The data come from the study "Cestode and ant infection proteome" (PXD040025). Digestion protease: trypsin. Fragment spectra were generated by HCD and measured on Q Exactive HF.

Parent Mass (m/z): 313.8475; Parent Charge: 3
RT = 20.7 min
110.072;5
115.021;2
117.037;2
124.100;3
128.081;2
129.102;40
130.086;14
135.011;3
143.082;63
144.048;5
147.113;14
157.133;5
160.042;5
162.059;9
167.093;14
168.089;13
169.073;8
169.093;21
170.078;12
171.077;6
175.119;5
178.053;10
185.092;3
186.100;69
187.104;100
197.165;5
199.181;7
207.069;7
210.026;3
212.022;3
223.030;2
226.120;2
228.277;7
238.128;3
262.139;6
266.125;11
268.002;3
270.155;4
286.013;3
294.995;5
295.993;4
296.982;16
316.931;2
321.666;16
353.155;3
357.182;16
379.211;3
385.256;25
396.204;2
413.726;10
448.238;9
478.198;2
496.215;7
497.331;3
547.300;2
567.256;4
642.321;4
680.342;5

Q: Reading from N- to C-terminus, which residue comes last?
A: The residue is lysine (K).

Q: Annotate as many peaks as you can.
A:
147.113 y1
262.139 y2
448.238 y4
642.321 y5
321.666 y5++
357.182 y6++
413.726 y7++
129.102 y1-H2O
130.086 y1-NH3
199.181 a2
110.072 imm H

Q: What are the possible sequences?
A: LLAH(+57.02)SVDK - highly likely, 90%

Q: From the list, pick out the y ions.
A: y1, y2, y4, y5, y6 and y7.

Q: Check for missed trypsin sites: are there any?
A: The peptide contains none.

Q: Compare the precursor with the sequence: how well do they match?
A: Since the calculated m/z is 313.8468, the error works out to +2.3 ppm.

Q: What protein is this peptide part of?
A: 1-Cys peroxiredoxin (LOC112467686, A0A6J1RHI0, Temnothorax curvispinosus), residues 64 to 71.